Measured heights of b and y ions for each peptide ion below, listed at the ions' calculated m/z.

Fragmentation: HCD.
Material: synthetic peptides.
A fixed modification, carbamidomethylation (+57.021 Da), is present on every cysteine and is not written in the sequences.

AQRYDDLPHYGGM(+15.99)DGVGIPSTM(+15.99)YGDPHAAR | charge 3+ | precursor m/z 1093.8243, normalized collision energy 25
548.762 8 <b9^2+>,
551.305 100 <y5>,
630.294 14 <b10^2+>,
634.294 12 <b5>,
659.796 30 <y12^2+>,
749.321 26 <b6>,
818.346 22 <b14^2+>,
846.857 10 <b15^2+>,
862.405 27 <b7>,
896.391 35 <b16^2+>,
924.902 34 <b17^2+>,
981.444 97 <b18^2+>,
982.435 31 <y19^2+>,
1073.487 43 <b20^2+>,
1096.517 10 <b9>,
1209.534 16 <y23^2+>,
1266.076 10 <y24^2+>,
1318.584 79 <y12>,
1365.084 30 <b25^2+>,
1488.690 16 <y14>

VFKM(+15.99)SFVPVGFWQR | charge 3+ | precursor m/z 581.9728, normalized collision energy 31
175.119 8 <y1>,
245.132 1 <y3^2+>,
247.144 4 <b2>,
303.178 3 <y2>,
375.239 1 <b3>,
378.691 5 <b6^2+>,
396.711 1 <y6^2+>,
428.225 1 <b7^2+>,
445.238 36 <y7^2+>,
489.257 11 <y3>,
609.307 18 <b5>,
636.325 9 <y4>,
693.347 89 <y5>,
756.375 20 <b6>,
792.415 31 <y6>,
855.443 13 <b7>,
889.468 100 <y7>,
988.536 1 <y8>

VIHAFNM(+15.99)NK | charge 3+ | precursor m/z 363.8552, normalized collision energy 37
147.113 42 <y1>,
175.613 4 <b3^2+>,
213.160 3 <b2>,
261.156 63 <y2>,
350.219 100 <b3>,
408.191 32 <y3>,
421.256 25 <b4>,
439.203 20 <y7^2+>,
522.234 19 <y4>,
568.324 5 <b5>,
669.302 16 <y5>,
682.367 2 <b6>,
740.340 20 <y6>,
877.398 1 <y7>

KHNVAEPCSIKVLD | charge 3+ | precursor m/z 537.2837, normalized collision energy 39
134.045 100 <y1>,
190.606 4 <b3^2+>,
240.140 19 <b4^2+>,
247.129 72 <y2>,
266.161 80 <b2>,
275.658 23 <b5^2+>,
340.180 25 <b6^2+>,
346.197 6 <y3>,
380.204 50 <b3>,
388.706 25 <b7^2+>,
466.250 72 <y8^2+>,
468.721 6 <b8^2+>,
474.292 71 <y4>,
479.272 54 <b4>,
512.237 8 <b9^2+>,
550.310 56 <b5>,
587.376 10 <y5>,
674.408 26 <y6>,
679.352 84 <b6>,
682.361 5 <b12^2+>,
776.405 4 <b7>,
834.439 19 <y7>,
931.492 11 <y8>,
936.436 4 <b8>,
1023.468 9 <b9>,
1136.552 9 <b10>

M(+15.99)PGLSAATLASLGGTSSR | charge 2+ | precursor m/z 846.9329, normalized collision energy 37
175.119 34 <y1>,
245.095 68 <b2>,
302.117 38 <b3>,
415.201 23 <b4>,
564.274 27 <y6>,
677.358 17 <y7>,
764.390 55 <y8>,
835.427 57 <y9>,
948.511 43 <y10>,
1049.559 55 <y11>,
1120.596 79 <y12>,
1191.633 62 <y13>,
1278.665 100 <y14>,
1391.749 23 <y15>,
1448.770 17 <y16>

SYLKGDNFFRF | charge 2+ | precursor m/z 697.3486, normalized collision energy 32
166.086 8 <y1>,
251.103 37 <b2>,
322.187 4 <y2>,
364.187 5 <b3>,
469.256 5 <y3>,
515.759 33 <y8^2+>,
572.301 15 <y9^2+>,
616.324 4 <y4>,
730.367 27 <y5>,
845.394 11 <y6>,
902.416 100 <y7>,
1030.510 39 <y8>,
1143.595 12 <y9>

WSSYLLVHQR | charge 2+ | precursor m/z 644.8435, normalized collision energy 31
175.119 16 <y1>,
274.119 23 <b2>,
303.178 23 <y2>,
326.698 2 <y5^2+>,
361.151 9 <b3>,
383.240 7 <y6^2+>,
440.236 60 <y3>,
464.772 8 <y7^2+>,
508.288 21 <y8^2+>,
524.214 2 <b4>,
539.305 73 <y4>,
551.804 24 <y9^2+>,
637.298 5 <b5>,
652.389 100 <y5>,
750.382 2 <b6>,
765.473 73 <y6>,
928.536 39 <y7>,
986.509 2 <b8>,
1015.568 90 <y8>,
1102.600 67 <y9>

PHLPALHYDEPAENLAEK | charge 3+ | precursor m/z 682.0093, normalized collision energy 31
147.113 34 <y1>,
235.119 100 <b2>,
276.155 18 <y2>,
347.193 9 <y3>,
348.203 25 <b3>,
383.722 18 <b7^2+>,
436.230 9 <y8^2+>,
522.767 12 <b9^2+>,
574.320 5 <y5>,
587.288 9 <b10^2+>,
629.377 16 <b6>,
671.333 6 <b12^2+>,
703.362 23 <y6>,
708.326 20 <y12^2+>,
735.854 7 <b13^2+>,
764.868 6 <y13^2+>,
774.399 10 <y7>,
792.876 14 <b14^2+>,
848.912 42 <y15^2+>,
849.418 55 <b15^2+>,
871.452 28 <y8>,
905.455 39 <y16^2+>,
973.984 7 <y17^2+>,
1000.495 10 <y9>,
1115.521 14 <y10>,
1278.585 15 <y11>,
1415.644 6 <y12>

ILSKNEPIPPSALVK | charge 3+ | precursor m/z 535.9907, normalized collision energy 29
147.113 3 <y1>,
227.175 16 <b2>,
246.181 1 <y2>,
307.697 3 <y6^2+>,
314.207 1 <b3>,
343.198 1 <b6^2+>,
356.224 72 <y7^2+>,
359.265 1 <y3>,
391.724 25 <b7^2+>,
430.302 1 <y4>,
442.302 1 <b4>,
448.266 2 <b8^2+>,
496.792 1 <b9^2+>,
517.334 2 <y5>,
614.387 21 <y6>,
685.388 16 <b6>,
690.398 10 <y13^2+>,
711.440 100 <y7>,
746.940 3 <y14^2+>,
782.441 13 <b7>,
824.524 1 <y8>,
895.525 17 <b8>,
921.577 3 <y9>,
1164.662 1 <y11>

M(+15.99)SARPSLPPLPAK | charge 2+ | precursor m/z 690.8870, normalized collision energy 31
147.113 22 <y1>,
218.150 10 <y2>,
235.075 1 <b2>,
315.203 100 <y3>,
380.195 6 <b7^2+>,
428.287 1 <y4>,
428.721 29 <b8^2+>,
462.213 3 <b4>,
477.247 10 <b9^2+>,
525.340 3 <y5>,
533.789 5 <b10^2+>,
582.316 4 <b11^2+>,
617.834 1 <b12^2+>,
622.392 16 <y6>,
646.298 2 <b6>,
759.382 29 <b7>,
856.435 2 <b8>,
919.561 4 <y9>,
953.487 2 <b9>,
1066.571 57 <b10>,
1234.661 3 <b12>